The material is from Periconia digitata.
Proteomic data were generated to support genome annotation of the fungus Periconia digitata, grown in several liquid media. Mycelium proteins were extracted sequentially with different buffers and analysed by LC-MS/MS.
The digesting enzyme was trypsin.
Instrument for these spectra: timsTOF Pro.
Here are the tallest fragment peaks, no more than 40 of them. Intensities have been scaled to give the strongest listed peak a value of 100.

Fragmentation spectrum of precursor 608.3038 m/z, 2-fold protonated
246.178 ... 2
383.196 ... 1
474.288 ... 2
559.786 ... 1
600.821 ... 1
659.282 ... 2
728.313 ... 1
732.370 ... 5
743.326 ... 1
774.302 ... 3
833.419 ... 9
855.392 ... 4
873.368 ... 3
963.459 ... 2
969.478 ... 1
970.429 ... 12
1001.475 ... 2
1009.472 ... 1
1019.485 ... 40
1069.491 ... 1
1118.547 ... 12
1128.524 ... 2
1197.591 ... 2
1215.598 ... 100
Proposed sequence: PVGETEELDVK (confident)
Formula: C52H86N12O21 | Calculated monoisotopic mass: 1214.6030 Da | Explained intensity: 90% | Cleavages seen: 8 of 10 | Protein: FHA domain-containing protein (PDIGIT_LOCUS9024, A0A9W4UJB9) | Protein's organism: Periconia digitata | Neutral mass: 1214.593 Da | Order taken from the database: G3-E4
Peak assignments: 246.178 = y2+ | 474.288 = y4+ | 732.370 = y6+ | 833.419 = y7+ | 1019.485 = y9+ | 1118.547 = y10+ | 559.786 = y10++ | 383.196 = b4+ | 855.392 = b8+ | 970.429 = b9+ | 1069.491 = b10+ | 1001.475 = y9-H2O+ | 1215.598 = prec+